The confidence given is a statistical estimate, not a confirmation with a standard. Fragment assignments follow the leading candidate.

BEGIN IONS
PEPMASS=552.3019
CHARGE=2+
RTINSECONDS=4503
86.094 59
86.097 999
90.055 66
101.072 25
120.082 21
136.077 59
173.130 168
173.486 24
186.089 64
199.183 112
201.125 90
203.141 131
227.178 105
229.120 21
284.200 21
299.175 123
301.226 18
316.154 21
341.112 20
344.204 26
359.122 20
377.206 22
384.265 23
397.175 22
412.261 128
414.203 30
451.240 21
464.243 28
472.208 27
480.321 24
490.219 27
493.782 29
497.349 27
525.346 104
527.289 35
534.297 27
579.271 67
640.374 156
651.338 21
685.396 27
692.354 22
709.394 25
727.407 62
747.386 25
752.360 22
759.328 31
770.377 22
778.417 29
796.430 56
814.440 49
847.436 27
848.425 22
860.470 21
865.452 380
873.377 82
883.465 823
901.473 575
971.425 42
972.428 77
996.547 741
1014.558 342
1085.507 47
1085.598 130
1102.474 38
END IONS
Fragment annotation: 86.10 -> L/I immonium | 90.06 -> y1+ | 101.07 -> Q immonium | 173.13 -> internal SL-CO | 186.09 -> internal GQ | 199.18 -> a2+ | 201.13 -> internal SL | 203.14 -> y2+ | 227.18 -> b2+ | 229.12 -> internal LD | 284.20 -> b3+ | 299.18 -> internal LGQ | 316.15 -> internal LDS | 377.21 -> y4+ | 384.27 -> a4+ | 412.26 -> b4+ | 414.20 -> internal GQLD | 464.24 -> y5+ | 497.35 -> a5+ | 525.35 -> b5+ | 579.27 -> y6+ | 640.37 -> b6+ | 692.35 -> y7+ | 709.39 -> b7-H2O+ | 727.41 -> b7+ | 796.43 -> b8-H2O+ | 814.44 -> b8+ | 883.47 -> b9-H2O+ | 901.47 -> b9+ | 996.55 -> b10-H2O+ | 1014.56 -> b10+
Proposed sequence: ILGQLDSSSLA 0.99
Modified residues: none; Molecular formula: C47H82N12O18; Monoisotopic mass: 1102.5870 Da; Mass error: +2.0 ppm; Matched intensity: 78%; Bonds covered: 9 of 10; Neutral mass: 1102.589 Da; Residues whose order the peaks leave open: none

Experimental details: The sample material stems from Homo sapiens. Conditions of this sample: run type: fraction series; strain: SK-N-MC expressing HLA-A*02:01; material: cells; health: Ewing sarcoma; treatment: untreated; extract: HLA class I peptides (bb7.2 immunoprecipitation); fraction: 10. The peptides were analyzed without enzymatic digestion. MS used: Orbitrap Fusion.